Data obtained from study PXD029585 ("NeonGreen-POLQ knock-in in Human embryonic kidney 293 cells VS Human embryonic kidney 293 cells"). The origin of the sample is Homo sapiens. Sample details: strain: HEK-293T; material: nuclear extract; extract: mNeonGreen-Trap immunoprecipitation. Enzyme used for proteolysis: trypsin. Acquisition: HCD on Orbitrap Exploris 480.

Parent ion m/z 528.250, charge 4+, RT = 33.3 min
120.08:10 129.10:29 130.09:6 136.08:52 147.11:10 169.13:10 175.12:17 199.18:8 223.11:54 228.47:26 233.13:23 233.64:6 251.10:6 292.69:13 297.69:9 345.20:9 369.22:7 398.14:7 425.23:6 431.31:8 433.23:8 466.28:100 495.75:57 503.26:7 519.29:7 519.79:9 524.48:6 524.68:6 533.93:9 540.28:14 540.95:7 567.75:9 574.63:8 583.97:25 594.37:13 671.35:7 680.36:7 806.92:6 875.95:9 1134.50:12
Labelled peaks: 120.08 F immonium, 136.08 Y immonium, 175.12 y1, 223.11 a2, 233.64 y4++, 251.10 b2, 369.22 y3, 398.14 b3, 466.28 y4, 533.93 y13+++
Call: SYM[+15.9949]IPENEFHHKDPPPR (probable, 90%)
Modifications: oxidation on M3 | Formula: C94H136N26O28S | Calculated mass: 2108.9738 Da | Source protein: THO complex subunit 2 (THOC2, Q8NI27) | Residues: 1178-1194 | Protein's organism: Homo sapiens